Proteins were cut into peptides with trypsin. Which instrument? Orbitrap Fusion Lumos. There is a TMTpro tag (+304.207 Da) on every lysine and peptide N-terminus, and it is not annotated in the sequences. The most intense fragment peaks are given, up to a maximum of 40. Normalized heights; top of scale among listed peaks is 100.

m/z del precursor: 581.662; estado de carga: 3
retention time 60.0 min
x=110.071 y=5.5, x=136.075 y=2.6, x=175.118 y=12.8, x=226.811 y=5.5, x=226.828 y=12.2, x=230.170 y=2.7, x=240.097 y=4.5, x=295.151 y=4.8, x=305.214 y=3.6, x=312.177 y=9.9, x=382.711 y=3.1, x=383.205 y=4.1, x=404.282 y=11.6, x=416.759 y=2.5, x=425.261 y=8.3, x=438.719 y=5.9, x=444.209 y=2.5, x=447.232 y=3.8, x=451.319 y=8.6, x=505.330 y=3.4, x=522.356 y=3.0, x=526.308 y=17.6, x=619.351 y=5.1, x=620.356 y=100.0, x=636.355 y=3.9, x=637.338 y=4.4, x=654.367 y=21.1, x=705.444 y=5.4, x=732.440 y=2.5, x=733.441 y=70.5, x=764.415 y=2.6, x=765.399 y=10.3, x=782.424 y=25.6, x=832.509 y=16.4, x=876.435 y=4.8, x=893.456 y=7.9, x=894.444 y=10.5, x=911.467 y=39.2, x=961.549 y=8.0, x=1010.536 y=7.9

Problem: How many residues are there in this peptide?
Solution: 12 amino acid residues.

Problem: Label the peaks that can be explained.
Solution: 175.118 [y1+]; 312.177 [y2+]; 425.261 [y3+]; 526.308 [y4+]; 654.367 [y5+]; 782.424 [y6+]; 911.467 [y7+]; 1010.536 [y8+]; 404.282 [b1+]; 505.330 [b2+]; 620.356 [b3+]; 733.441 [b4+]; 832.509 [b5+]; 961.549 [b6+]; 295.151 [y2-NH3+]; 636.355 [y5-H2O+]; 637.338 [y5-NH3+]; 764.415 [y6-H2O+]; 765.399 [y6-NH3+]; 382.711 [y6-H2O++]; 383.205 [y6-NH3++]; 893.456 [y7-H2O+]; 894.444 [y7-NH3+]; 447.232 [y7-H2O++]; 705.444 [a4+]; 110.071 [imm(H)]; 305.214 [tag ion]

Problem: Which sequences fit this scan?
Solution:
* VTDLVEQQTLHR, 99%